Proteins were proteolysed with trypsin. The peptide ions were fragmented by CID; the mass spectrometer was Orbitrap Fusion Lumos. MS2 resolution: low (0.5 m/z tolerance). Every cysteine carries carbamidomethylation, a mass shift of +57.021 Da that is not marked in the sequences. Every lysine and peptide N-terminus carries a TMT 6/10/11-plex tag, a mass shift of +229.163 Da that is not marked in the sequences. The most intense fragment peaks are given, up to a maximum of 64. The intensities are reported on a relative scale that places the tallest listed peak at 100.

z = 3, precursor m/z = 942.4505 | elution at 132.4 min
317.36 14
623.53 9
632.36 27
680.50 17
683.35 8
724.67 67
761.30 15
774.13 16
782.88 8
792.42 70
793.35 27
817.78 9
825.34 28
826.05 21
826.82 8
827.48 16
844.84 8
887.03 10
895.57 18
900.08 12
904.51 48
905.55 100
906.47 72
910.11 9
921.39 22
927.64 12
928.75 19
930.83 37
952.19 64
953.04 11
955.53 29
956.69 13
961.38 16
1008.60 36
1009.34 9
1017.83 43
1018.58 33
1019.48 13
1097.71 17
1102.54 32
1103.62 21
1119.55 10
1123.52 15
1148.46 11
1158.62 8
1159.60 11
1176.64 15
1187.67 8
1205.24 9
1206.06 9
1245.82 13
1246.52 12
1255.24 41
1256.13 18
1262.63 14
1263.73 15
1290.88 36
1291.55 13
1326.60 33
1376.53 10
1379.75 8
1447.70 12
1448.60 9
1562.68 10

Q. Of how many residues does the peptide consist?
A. It has 23 residues.

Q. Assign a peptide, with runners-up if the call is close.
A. TTTFFQFCNADSGTLLCTDVAAR, 0.99

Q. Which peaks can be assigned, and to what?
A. 317.36 = y3, 623.53 = y12-H2O^2+, 632.36 = y6, 680.50 = b4, 792.42 = y7, 793.35 = y7 isotope, 825.34 = b12^2+, 827.48 = b5, 895.57 = b14-H2O^2+, 904.51 = b14^2+, 905.55 = y8, 906.47 = y8 isotope, 952.19 = b15-H2O^2+, 955.53 = b6, 956.69 = b6 isotope, 1008.60 = b16-H2O^2+, 1017.83 = b16^2+, 1018.58 = y9, 1019.48 = y9 isotope, 1097.71 = b17^2+, 1102.54 = b7, 1103.62 = b7 isotope, 1119.55 = y10, 1158.62 = y11-H2O, 1159.60 = y11-NH3, 1176.64 = y11, 1255.24 = b20^2+, 1262.63 = b8, 1263.73 = y12, 1290.88 = b21^2+, 1326.60 = b22^2+, 1447.70 = b10, 1448.60 = b10 isotope, 1562.68 = b11